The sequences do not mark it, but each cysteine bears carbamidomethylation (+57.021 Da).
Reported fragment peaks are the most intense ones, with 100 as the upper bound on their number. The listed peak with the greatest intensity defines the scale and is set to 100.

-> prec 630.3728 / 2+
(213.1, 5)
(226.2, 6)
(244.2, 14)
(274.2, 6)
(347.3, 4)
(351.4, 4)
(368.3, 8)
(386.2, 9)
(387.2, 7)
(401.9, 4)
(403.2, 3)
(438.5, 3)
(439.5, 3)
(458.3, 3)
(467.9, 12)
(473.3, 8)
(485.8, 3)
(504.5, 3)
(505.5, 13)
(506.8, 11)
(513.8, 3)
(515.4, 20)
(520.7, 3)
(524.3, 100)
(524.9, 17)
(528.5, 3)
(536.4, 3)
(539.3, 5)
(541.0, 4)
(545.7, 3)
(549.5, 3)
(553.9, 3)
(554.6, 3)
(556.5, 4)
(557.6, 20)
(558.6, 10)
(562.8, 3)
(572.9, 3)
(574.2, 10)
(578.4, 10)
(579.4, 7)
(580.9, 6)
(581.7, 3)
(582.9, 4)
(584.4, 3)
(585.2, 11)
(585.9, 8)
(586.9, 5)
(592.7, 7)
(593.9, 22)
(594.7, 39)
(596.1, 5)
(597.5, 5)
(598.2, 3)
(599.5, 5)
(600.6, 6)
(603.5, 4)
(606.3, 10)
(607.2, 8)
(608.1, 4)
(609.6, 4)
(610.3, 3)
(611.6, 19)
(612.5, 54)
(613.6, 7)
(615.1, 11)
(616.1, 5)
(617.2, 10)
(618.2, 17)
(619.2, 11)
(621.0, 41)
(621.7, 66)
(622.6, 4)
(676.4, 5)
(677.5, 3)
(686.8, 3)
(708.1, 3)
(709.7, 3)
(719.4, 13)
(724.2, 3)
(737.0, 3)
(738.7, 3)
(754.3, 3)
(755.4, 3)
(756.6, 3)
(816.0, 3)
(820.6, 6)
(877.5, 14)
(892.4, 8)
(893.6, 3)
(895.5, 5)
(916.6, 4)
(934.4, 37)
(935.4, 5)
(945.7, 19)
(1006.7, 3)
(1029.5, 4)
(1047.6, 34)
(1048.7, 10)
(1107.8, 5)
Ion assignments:
y3+ +NTK[Label:13C(6)]: 368.3
y6+ +TIH: 719.4
y8+ +GT: 877.5
y9+ +G: 934.4
y9++: 467.9
y10+ +L: 1047.6
y10++: 524.3
y11++ +V: 574.2
b2+ +IV: 213.1
b8+: 755.4
b9+ +H: 892.4
b10+ +N: 1006.7
y9-H2O+: 916.6
y10-H2O+: 1029.5
y10-H2O++: 515.4
precursor-H2O++: 621.7
b9+ iso1: 893.6
y9+ iso1: 935.4
y10+ iso1: 1048.7
Top hit: IVLGGTTIHNTK[Label:13C(6)]
Match confidence: 0.99
PTMs: a heavy SILAC label on K12
Formula: C49[13C]6H96N16O17
Calculated monoisotopic mass: 1258.7341 Da
Matched intensity: 37%
Cleavages seen: 8 of 11

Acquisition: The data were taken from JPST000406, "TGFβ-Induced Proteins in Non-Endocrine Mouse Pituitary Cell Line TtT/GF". Organism of origin: Mus musculus. Sample details: strain: TtT/GF; material: cultured cells; silac mix: vehicle (light) and TGFβ (heavy); fraction: fraction 23. Enzyme: trypsin. The mass spectrometer used for acquisition was LTQ Orbitrap. Low-resolution MS/MS; allow 0.5 m/z on fragment masses.